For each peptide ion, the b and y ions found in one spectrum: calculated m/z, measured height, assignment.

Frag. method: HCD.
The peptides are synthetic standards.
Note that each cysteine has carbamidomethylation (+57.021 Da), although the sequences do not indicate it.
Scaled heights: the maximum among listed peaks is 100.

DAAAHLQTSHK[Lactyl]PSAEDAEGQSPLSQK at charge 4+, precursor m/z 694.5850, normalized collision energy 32
<p m="147.113" h="27"/> = y1
<p m="187.071" h="23"/> = b2
<p m="258.108" h="2"/> = b3
<p m="275.171" h="18"/> = y2
<p m="286.674" h="18"/> = y5++
<p m="290.148" h="47"/> = b6++
<p m="329.146" h="6"/> = b4
<p m="354.177" h="6"/> = b7++
<p m="362.203" h="29"/> = y3
<p m="466.204" h="13"/> = b5
<p m="475.287" h="11"/> = y4
<p m="487.251" h="13"/> = y9++
<p m="572.340" h="58"/> = y5
<p m="579.289" h="21"/> = b6
<p m="616.805" h="10"/> = b11++
<p m="659.372" h="71"/> = y6
<p m="690.331" h="3"/> = y19+++
<p m="707.347" h="4"/> = b7
<p m="708.847" h="7"/> = b13++
<p m="723.839" h="6"/> = y14++
<p m="744.365" h="6"/> = b14++
<p m="772.365" h="11"/> = y15++
<p m="787.431" h="9"/> = y7
<p m="808.395" h="20"/> = b8
<p m="808.887" h="6"/> = b15++
<p m="816.398" h="2"/> = y22+++
<p m="844.452" h="14"/> = y8
<p m="866.400" h="100"/> = b16++
<p m="895.427" h="8"/> = b9
<p m="901.919" h="55"/> = b17++
<p m="966.440" h="4"/> = b18++
<p m="973.495" h="5"/> = y9
<p m="1032.486" h="15"/> = b10
<p m="1058.980" h="2"/> = b20++
<p m="1232.602" h="13"/> = b11

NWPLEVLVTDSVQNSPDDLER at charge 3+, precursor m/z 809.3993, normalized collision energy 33
<p m="175.119" h="100"/> = y1
<p m="301.130" h="38"/> = b2
<p m="304.162" h="14"/> = y2
<p m="372.680" h="21"/> = y6++
<p m="417.246" h="26"/> = y3
<p m="739.377" h="22"/> = b6
<p m="744.352" h="62"/> = y6
<p m="831.384" h="22"/> = y7
<p m="945.427" h="58"/> = y8
<p m="1073.486" h="33"/> = y9

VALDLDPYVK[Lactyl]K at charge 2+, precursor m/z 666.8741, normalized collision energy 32
<p m="147.113" h="47"/> = y1
<p m="171.113" h="93"/> = b2
<p m="284.197" h="16"/> = b3
<p m="347.229" h="49"/> = y2
<p m="353.710" h="1"/> = y5++
<p m="399.224" h="20"/> = b4
<p m="411.224" h="5"/> = y6++
<p m="446.297" h="14"/> = y3
<p m="581.821" h="1"/> = y9++
<p m="609.361" h="4"/> = y4
<p m="617.340" h="4"/> = y10++
<p m="706.413" h="100"/> = y5
<p m="821.440" h="18"/> = y6
<p m="934.524" h="29"/> = y7
<p m="1049.551" h="28"/> = y8
<p m="1162.635" h="18"/> = y9
<p m="1233.672" h="5"/> = y10

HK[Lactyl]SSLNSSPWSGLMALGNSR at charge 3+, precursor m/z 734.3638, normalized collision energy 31
<p m="175.119" h="56"/> = y1
<p m="256.627" h="1"/> = b4++
<p m="262.151" h="22"/> = y2
<p m="273.653" h="1"/> = y5++
<p m="309.172" h="3"/> = y6++
<p m="313.169" h="11"/> = b5++
<p m="338.182" h="44"/> = b2
<p m="370.190" h="19"/> = b6++
<p m="376.194" h="16"/> = y3
<p m="413.706" h="9"/> = b7++
<p m="425.214" h="17"/> = b3
<p m="457.222" h="25"/> = b8++
<p m="512.246" h="24"/> = b4
<p m="546.299" h="100"/> = y5
<p m="598.788" h="6"/> = b10++
<p m="617.337" h="100"/> = y6
<p m="625.330" h="26"/> = b5
<p m="642.304" h="4"/> = b11++
<p m="644.827" h="17"/> = y12++
<p m="670.815" h="2"/> = b12++
<p m="727.357" h="2"/> = b13++
<p m="739.373" h="42"/> = b6
<p m="748.377" h="91"/> = y7
<p m="788.880" h="3"/> = y15++
<p m="792.877" h="4"/> = b14++
<p m="826.405" h="26"/> = b7
<p m="828.396" h="6"/> = b15++
<p m="845.422" h="4"/> = y16++
<p m="861.461" h="25"/> = y8
<p m="913.437" h="56"/> = b8
<p m="913.449" h="56"/> = b17++
<p m="918.483" h="61"/> = y9
<p m="1005.515" h="71"/> = y10
<p m="1191.594" h="25"/> = y11
<p m="1288.647" h="44"/> = y12
<p m="1340.623" h="26"/> = b12
<p m="1453.707" h="4"/> = b13
<p m="1462.711" h="3"/> = y14

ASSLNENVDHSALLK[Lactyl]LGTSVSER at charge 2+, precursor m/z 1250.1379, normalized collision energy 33
<p m="175.119" h="41"/> = y1
<p m="391.194" h="17"/> = y3
<p m="473.235" h="13"/> = b5
<p m="577.294" h="14"/> = y5
<p m="602.278" h="11"/> = b6
<p m="678.342" h="9"/> = y6
<p m="735.363" h="100"/> = y7
<p m="785.433" h="9"/> = y14++
<p m="848.447" h="50"/> = y8
<p m="1048.563" h="57"/> = y9
<p m="1067.475" h="29"/> = b10
<p m="1071.045" h="13"/> = y19++
<p m="1154.507" h="12"/> = b11
<p m="1161.647" h="47"/> = y10
<p m="1225.544" h="13"/> = b12
<p m="1274.731" h="39"/> = y11
<p m="1338.628" h="24"/> = b13
<p m="1345.769" h="57"/> = y12
<p m="1432.801" h="54"/> = y13
<p m="1451.713" h="18"/> = b14
<p m="1569.859" h="44"/> = y14
<p m="1651.829" h="10"/> = b15
<p m="1684.886" h="31"/> = y15

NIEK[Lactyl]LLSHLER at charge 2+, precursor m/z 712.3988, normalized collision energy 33
<p m="175.119" h="27"/> = y1
<p m="228.134" h="41"/> = b2
<p m="304.162" h="8"/> = y2
<p m="357.177" h="21"/> = b3
<p m="377.714" h="2"/> = y6++
<p m="417.246" h="11"/> = y3
<p m="504.280" h="2"/> = b8++
<p m="534.314" h="12"/> = y8++
<p m="554.305" h="20"/> = y4
<p m="557.293" h="22"/> = b4
<p m="598.835" h="19"/> = y9++
<p m="641.337" h="64"/> = y5
<p m="655.377" h="8"/> = y10++
<p m="670.377" h="8"/> = b5
<p m="754.421" h="77"/> = y6
<p m="783.461" h="2"/> = b6
<p m="867.505" h="77"/> = y7
<p m="870.493" h="2"/> = b7
<p m="1067.621" h="65"/> = y8
<p m="1196.663" h="100"/> = y9
<p m="1249.679" h="4"/> = b10

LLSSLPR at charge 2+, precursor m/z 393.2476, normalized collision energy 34
<p m="175.119" h="14"/> = y1
<p m="236.648" h="1"/> = y4++
<p m="272.172" h="26"/> = y2
<p m="280.164" h="1"/> = y5++
<p m="314.207" h="5"/> = b3
<p m="336.706" h="5"/> = y6++
<p m="401.239" h="6"/> = b4
<p m="472.288" h="56"/> = y4
<p m="514.324" h="1"/> = b5
<p m="672.404" h="100"/> = y6